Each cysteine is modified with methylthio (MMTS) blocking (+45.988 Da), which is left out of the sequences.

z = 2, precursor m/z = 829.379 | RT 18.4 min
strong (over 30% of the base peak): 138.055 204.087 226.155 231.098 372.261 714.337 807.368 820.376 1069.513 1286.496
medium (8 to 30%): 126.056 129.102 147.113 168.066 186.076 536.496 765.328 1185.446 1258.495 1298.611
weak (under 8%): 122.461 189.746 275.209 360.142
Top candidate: TEEGATPSSSSETPKK and a sodium ion in place of a proton (+21.982 Da), position not fixed by the fragments
Posterior probability: 0.40
Not ruled out: anything else - 0.60
Fragment assignments:
- 147.11: y1 +K
- 275.21: y2 +K
- 372.26: y3 +P
- 1069.51: y10
- 1298.61: y13 +GAT
- 714.34: y14 2+ +E
- 231.10: b2 +TE
- 360.14: b3 +E
- 1185.45: b12
- 1286.50: b13 +T
- 129.10: y1-H2O
- 820.38: parent-H2O 2+
- 226.16: int. PK

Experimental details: Biological source: Gallus gallus. Sample details: strain: specific-pathogen-free White Leghorn; material: spleen; time: 4 days post-infection. The sample was digested using trypsin. The instrument used was Q Exactive.